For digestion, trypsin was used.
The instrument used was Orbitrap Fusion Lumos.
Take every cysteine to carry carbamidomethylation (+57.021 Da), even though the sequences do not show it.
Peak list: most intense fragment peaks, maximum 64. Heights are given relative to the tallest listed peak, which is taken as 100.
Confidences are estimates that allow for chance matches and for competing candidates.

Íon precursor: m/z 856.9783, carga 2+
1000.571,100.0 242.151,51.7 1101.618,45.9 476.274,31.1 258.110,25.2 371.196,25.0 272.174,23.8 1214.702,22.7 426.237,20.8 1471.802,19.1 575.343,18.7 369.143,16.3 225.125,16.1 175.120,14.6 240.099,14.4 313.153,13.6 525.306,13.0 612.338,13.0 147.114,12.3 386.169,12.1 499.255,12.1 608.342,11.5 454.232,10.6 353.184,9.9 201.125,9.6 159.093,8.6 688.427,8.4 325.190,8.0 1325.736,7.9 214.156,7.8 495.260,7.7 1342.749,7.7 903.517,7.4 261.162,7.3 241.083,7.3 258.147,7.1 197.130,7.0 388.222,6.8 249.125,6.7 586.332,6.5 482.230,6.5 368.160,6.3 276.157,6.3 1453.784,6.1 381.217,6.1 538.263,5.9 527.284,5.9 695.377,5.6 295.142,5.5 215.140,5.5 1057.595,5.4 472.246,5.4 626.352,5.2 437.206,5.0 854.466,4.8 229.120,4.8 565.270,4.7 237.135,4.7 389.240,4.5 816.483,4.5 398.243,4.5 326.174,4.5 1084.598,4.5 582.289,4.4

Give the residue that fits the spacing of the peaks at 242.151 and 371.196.
For a gap of 129.045, the match is glutamate (E), with residue mass 129.043.

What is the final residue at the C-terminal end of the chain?
Lysine, written K.

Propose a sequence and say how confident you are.
- IQEQLTPSQIVSLEK 99%

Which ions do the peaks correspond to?
y1 (147.114), internal LT-H2O (197.130), internal SL (201.125), a2 (214.156), internal LT (215.140), b2-NH3 (225.125), internal QE-H2O (240.099), b2 (242.151), internal QE (258.110), y2-H2O (258.147), y2 (276.157), internal PSQ-H2O (295.142), internal PSQ (313.153), b3-H2O (353.184), internal QEQ-H2O (368.160), b3 (371.196), internal QEQ (386.169), y3 (389.240), internal PSQI (426.237), y4 (476.274), b4-NH3 (482.230), b4 (499.255), internal PSQIV (525.306), y5 (575.343), b5 (612.338), y6 (688.427), b6-H2O (695.377), y7 (816.483), y8 (903.517), y9 (1000.571), y10-NH3 (1084.598), y10 (1101.618), y11 (1214.702), y12-NH3 (1325.736), y12 (1342.749), y13-H2O (1453.784), y13 (1471.802)

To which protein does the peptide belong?
Transcription factor A, mitochondrial (TFAM, A0A6J2DC13), residues 117 to 131.

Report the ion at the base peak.
For m/z 1000.571, the assignment is y9: the last 9 residues (PSQIVSLEK), charge 1+.

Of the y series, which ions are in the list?
y1, y2, y3, y4, y5, y6, y7, y8, y9, y10, y11, y12 and y13.